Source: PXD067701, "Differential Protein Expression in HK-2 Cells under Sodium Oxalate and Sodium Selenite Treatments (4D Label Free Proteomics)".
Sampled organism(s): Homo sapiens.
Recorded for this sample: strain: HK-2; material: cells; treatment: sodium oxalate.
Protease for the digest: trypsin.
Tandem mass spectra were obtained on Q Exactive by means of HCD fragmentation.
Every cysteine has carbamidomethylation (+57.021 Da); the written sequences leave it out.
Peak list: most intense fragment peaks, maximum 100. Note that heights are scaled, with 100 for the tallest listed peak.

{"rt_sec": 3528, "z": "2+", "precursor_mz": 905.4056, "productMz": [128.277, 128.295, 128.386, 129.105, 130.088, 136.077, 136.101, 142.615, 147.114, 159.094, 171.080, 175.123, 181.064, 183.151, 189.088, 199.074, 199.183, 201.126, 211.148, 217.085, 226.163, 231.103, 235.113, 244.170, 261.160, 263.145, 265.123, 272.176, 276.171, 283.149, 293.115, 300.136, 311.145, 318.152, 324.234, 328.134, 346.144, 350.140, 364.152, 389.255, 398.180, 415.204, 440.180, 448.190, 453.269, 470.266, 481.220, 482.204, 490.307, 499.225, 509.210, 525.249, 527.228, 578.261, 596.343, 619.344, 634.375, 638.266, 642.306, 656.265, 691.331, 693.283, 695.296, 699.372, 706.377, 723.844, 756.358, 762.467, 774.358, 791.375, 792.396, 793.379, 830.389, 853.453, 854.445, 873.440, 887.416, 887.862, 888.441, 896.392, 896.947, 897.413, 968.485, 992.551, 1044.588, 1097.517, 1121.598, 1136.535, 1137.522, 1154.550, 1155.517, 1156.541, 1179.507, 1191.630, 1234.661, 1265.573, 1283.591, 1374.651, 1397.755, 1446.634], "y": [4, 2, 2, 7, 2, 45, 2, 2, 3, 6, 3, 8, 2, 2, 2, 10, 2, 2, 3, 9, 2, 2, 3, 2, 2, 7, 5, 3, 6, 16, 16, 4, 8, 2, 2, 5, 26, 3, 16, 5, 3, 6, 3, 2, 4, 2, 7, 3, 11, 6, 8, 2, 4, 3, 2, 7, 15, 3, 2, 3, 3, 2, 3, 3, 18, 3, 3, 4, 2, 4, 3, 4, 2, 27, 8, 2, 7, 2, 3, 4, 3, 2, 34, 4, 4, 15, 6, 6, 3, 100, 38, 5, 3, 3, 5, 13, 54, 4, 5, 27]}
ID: ESFYEGEDFSETLTR
Confidence: 99%
PTMs: none
Formula: C79H112N18O31
Theoretical neutral mass: 1808.7741 Da
Precursor mass error: +12.5 ppm
Cleavages seen: 13 of 14
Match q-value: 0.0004
Peptide ends: one end was not made by the enzyme
Order not fixed by the main ion series: E1-S2
Ions assigned: Y immonium (136.077); y1+ (175.123); a2+ (189.088); b2-H2O+ (199.074); b2+ (217.085); int(ET) (231.103); int(SF) (235.113); int(YE-CO) (265.123); y2+ (276.171); int(FY-CO) (283.149); int(YE) (293.115); int(FY) (311.145); b3-H2O+ (346.144); int(YEG) (350.140); b3+ (364.152); y3+ (389.255); y4+ (490.307); a4+ (499.225); b4-H2O+ (509.210); b4+ (527.228); y5+ (619.344); b5-H2O+ (638.266); y11++ (642.306); b5+ (656.265); y6+ (706.377); y12++ (723.844); y7+ (853.453); precursor-H2O++ (896.392); y8+ (968.485); y9+ (1097.517); y10-H2O+ (1136.535); y10-NH3+ (1137.522); y10+ (1154.550); y11-H2O+ (1265.573); y11+ (1283.591); y12+ (1446.634)